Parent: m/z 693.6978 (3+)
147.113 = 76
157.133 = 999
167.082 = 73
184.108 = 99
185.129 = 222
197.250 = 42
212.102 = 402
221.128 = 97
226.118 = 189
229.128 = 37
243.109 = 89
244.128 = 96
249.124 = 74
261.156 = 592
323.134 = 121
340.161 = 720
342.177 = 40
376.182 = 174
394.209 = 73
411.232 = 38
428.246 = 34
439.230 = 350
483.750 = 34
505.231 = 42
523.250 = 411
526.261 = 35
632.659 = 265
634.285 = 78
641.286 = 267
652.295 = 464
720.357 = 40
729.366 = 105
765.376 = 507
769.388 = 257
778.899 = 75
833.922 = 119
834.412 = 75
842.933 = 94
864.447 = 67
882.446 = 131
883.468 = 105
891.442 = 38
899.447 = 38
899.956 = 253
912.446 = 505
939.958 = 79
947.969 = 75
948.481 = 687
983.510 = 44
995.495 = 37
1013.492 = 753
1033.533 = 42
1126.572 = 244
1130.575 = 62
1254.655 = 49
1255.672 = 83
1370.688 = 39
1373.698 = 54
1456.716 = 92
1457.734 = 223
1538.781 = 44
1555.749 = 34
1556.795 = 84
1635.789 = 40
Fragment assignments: 147.113 [y1]; 261.156 [y2]; 376.182 [y3]; 523.250 [y4]; 652.295 [y5]; 765.376 [y6]; 912.446 [y7]; 1013.492 [y8]; 1126.572 [y9]; 1254.655 [y10]; 1456.716 [y12]; 899.447 [y15^2]; 947.969 [y16^2]; 185.129 [b2]; 244.128 [y2-NH3]; 505.231 [y4-H2O]; 634.285 [y5-H2O]; 995.495 [y8-H2O]; 720.357 [y12-NH3^2]; 1538.781 [y13-NH3]; 769.388 [y13-H2O^2]; 833.922 [y14-NH3^2]; 157.133 [a2]; 184.108 [PN-CO internal]; 212.102 [PN internal]; 221.128 [TF-CO internal]; 243.109 [NQ internal]; 249.124 [TF internal]; 340.161 [PNQ internal]; 342.177 [NQV internal]; 439.230 [PNQV internal]; 526.261 [PNQVS internal]; 641.286 [PNQVSD internal]
Interpretation: AIPNQVSDKITFLEFDNK (confident, 99%)
Modified residues: none
Monoisotopic mass: 2078.0684 Da
Explained intensity: 71%
Bonds covered: 13 of 17
Residues whose order the peaks leave open: A1-I2, N4-V6, S7-D8

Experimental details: Sampled organism(s): Sordaria macrospora. Sample details: strain: R19027 (wild type); genotype: wild type; genome: PRJNA391581; material: mycelium; time: 7 days; medium: BMM liquid medium; method: trypsin digestion, pH 8. Digest: trypsin.